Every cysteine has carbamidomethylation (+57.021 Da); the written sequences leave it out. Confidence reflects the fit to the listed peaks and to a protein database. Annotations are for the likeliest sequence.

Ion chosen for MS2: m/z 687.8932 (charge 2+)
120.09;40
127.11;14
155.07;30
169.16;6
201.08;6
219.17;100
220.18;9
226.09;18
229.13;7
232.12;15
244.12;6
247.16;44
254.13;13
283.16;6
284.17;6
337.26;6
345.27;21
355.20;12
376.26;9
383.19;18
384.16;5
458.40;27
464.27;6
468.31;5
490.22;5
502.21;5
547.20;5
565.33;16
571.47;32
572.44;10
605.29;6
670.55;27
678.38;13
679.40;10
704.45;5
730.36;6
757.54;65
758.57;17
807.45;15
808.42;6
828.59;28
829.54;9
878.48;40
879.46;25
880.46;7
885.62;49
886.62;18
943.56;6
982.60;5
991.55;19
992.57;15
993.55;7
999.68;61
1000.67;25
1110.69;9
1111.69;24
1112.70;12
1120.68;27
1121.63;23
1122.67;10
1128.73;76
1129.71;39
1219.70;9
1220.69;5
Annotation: 219.17 a2 | 229.13 b2-H2O | 232.12 y2 | 247.16 b2 | 345.27 y3 | 376.26 b3 | 458.40 y4 | 490.22 b4 | 547.20 b5 | 571.47 y5 | 572.44 y5 isotope | 670.55 y6 | 757.54 y7 | 758.57 y7 isotope | 828.59 y8 | 829.54 y8 isotope | 885.62 y9 | 886.62 y9 isotope | 982.60 y10-NH3 | 999.68 y10 | 1000.67 y10 isotope | 1110.69 y11-H2O | 1111.69 y11-NH3 | 1112.70 y11-NH3 isotope | 1128.73 y11 | 1129.71 y11 isotope
Matches:
1. FVENGASVIILGR, high
Modifications: none
Molecular formula: C62H103N17O18
Calculated mass: 1373.7667 Da
Bonds covered: 10 of 12
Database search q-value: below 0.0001
Source protein: Short-chain dehydrogenase/reductase SDR (Nmar_1043, A9A3K7)
Taxon: Nitrosopumilus maritimus
Order taken from the database: F1-V2, G12-R13

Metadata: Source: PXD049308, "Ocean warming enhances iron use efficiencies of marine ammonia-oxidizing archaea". The sample derives from Nitrosopumilus maritimus SCM1. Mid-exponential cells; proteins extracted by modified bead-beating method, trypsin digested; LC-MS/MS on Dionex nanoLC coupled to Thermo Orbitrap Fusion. Sample conditions: strain: SCM1; material: whole cells; medium: trace metal clean medium with 1 mM ammonia. Proteolytic enzyme: trypsin. Which instrument? Orbitrap Fusion. MS2 resolution: low (0.5 m/z tolerance).